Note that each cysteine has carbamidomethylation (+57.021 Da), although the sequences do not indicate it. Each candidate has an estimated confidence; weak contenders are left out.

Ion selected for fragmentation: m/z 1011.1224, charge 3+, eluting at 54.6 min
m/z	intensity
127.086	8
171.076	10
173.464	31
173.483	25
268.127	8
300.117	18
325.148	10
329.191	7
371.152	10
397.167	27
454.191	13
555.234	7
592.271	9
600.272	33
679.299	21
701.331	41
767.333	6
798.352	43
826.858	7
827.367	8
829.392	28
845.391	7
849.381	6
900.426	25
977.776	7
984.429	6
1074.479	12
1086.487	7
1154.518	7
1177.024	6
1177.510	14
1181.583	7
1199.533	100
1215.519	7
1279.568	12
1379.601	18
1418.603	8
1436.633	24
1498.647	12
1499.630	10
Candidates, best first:
- GP(+15.99)PGPP(+15.99)GSP(+15.99)GPQGFTGPP(+15.99)GEP(+15.99)GEAGAPGAM(+15.99)GPR 45%
- GP(+15.99)PGP(+15.99)PGSP(+15.99)GPQGFTGPP(+15.99)GEP(+15.99)GEAGAP(+15.99)GAMGPR 15%
- GPP(+15.99)GP(+15.99)PGSP(+15.99)GPQGFTGPP(+15.99)GEP(+15.99)GEAGAPGAM(+15.99)GPR 10%
These differ only in where the modification sits.
Matched peaks (best match):
| m/z | ion |
|---|---|
| 171.076 | b2 |
| 268.127 | b3 |
| 300.117 | internal-P(+15.99)GE |
| 325.148 | b4 |
| 329.191 | y3 |
| 371.152 | internal-P(+15.99)GSP(+15.99) |
| 397.167 | internal-PP(+15.99)GE |
| 592.271 | b7 |
| 600.272 | y13^2+ |
| 679.299 | b8 |
| 701.331 | y7 |
| 798.352 | y17^2+ |
| 826.858 | y18^2+ |
| 827.367 | y18^2+ 13C |
| 829.392 | y9 |
| 900.426 | y10 |
| 1074.479 | b12 |
| 1086.487 | y12 |
| 1177.024 | y25^2+ |
| 1199.533 | y13 |
| 1379.601 | b15 |
| 1418.603 | b16-18 |
| 1436.633 | b16 |
| 1498.647 | y16 |

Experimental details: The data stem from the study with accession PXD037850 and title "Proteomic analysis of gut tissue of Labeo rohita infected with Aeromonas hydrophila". Species: Labeo rohita. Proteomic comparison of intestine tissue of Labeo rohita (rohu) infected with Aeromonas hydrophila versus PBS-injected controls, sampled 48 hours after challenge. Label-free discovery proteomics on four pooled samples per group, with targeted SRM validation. Sample details: material: intestine tissue; treatment: vehicle (PBS injection); time: 48 hours post infection. Protease for the digest: trypsin. Spectra from Orbitrap Fusion, fragmentation method HCD.